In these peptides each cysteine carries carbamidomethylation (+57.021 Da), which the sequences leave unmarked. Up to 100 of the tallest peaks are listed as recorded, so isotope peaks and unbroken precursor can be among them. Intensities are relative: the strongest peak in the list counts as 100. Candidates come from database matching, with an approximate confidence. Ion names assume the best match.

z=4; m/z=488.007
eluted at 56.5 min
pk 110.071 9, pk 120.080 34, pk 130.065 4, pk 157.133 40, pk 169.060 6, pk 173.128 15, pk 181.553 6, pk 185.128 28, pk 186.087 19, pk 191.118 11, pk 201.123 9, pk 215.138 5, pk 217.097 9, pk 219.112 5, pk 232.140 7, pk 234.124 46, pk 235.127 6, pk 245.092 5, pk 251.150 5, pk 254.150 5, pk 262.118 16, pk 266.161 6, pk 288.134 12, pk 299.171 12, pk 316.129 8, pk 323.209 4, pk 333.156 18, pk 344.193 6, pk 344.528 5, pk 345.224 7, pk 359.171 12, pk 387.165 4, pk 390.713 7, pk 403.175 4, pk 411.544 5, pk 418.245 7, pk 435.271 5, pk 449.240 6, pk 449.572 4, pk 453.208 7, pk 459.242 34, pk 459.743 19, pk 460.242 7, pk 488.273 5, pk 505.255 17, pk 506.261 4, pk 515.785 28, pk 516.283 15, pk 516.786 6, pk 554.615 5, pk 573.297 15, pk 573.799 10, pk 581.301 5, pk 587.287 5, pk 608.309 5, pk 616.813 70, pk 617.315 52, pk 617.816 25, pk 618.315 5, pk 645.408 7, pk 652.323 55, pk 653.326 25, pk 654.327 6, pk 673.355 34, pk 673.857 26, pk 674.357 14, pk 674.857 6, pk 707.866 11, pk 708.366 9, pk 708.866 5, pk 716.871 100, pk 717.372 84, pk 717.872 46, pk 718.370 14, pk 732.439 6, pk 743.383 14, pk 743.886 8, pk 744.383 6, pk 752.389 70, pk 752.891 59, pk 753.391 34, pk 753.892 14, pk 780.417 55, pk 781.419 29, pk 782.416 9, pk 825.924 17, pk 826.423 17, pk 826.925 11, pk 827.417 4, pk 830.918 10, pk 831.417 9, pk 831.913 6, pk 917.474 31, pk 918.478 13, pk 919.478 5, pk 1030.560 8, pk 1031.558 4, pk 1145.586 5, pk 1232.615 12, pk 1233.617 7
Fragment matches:
y2	232.140
y3	345.224
y4	505.255
y5	652.323
y6	780.417
y6^2	390.713
y7	917.474
y7^2	459.242
y8	1030.560
y8^2	515.785
y8^3	344.193
y9	1145.586
y9^2	573.297
y10	1232.615
y10^2	616.813
y10^3	411.544
y11^2	673.355
y11^3	449.240
y12^2	716.871
y13^2	752.389
y14^2	825.924
b2	185.128
b3	299.171
y12-18^2	707.866
y13-18^2	743.383
b6-17	587.287
a2	157.133
internal-SL-28	173.128
internal-AN	186.087
internal-FA-28	191.118
internal-SL	201.123
internal-FA	219.112
internal-NF-28	234.124
internal-LH	251.150
internal-NF	262.118
internal-HK	266.161
internal-ANF	333.156
internal-SDLH	453.208
immonium H	110.071
immonium F	120.080
internal-NF-28 iso1	235.127
y8^3 iso1	344.528
y11^3 iso1	449.572
y7^2 iso1	459.743
y7^2 iso2	460.242
y4 iso1	506.261
y8^2 iso1	516.283
y8^2 iso2	516.786
y9^2 iso1	573.799
y10^2 iso1	617.315
y10^2 iso2	617.816
y10^2 iso3	618.315
y5 iso1	653.326
y5 iso2	654.327
y11^2 iso1	673.857
y11^2 iso2	674.357
y11^2 iso3	674.857
y12-18^2 iso1	708.366
y12-18^2 iso2	708.866
y12^2 iso1	717.372
y12^2 iso2	717.872
y12^2 iso3	718.370
y13-18^2 iso1	743.886
y13-18^2 iso2	744.383
y13^2 iso1	752.891
y13^2 iso2	753.391
y13^2 iso3	753.892
y6 iso1	781.419
y6 iso2	782.416
y14^2 iso1	826.423
y14^2 iso2	826.925
y7 iso1	918.478
y7 iso2	919.478
y8 iso1	1031.558
y10 iso1	1233.617
Matches:
- LANFASLSDLHKFCLGR, near certain, 99%
Mods: only the fixed ones
Theoretical neutral mass: 1947.9989 Da
Share of listed intensity explained: 91%
Cleavages seen: 14 of 16
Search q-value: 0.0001
Protein match: Acyl-coenzyme A diphosphatase NUDT19 (NUDT19, A8MXV4)
Observed mass: 1947.999 Da

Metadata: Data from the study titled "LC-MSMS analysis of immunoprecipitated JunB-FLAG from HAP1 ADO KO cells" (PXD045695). Species sampled: Homo sapiens. The study asks whether N-terminal cysteine proteins are acetylated by NatA or oxidised by the oxygen-sensing enzyme ADO. Here, FLAG-tagged JunB was immunoprecipitated from ADO knockout HAP1 cells treated with control siRNA or siRNA against NAA10 or NAA20, with two biological replicates each. The JunB N-terminal acetylation status was then determined by LC-MS/MS. Conditions of this sample: strain: HAP1; material: cells; genotype: ADO knockout, transfected with JUNB-FLAG plasmid; health: chronic myelogenous leukemia derived cell line; treatment: non-targeting control siRNA; dose: 25 nM siRNA; medium: IMDM; extract: JUNB-FLAG immunoprecipitation (Flag-Trap), Arg-C digest. Recorded with HCD fragmentation (instrument: Orbitrap Eclipse).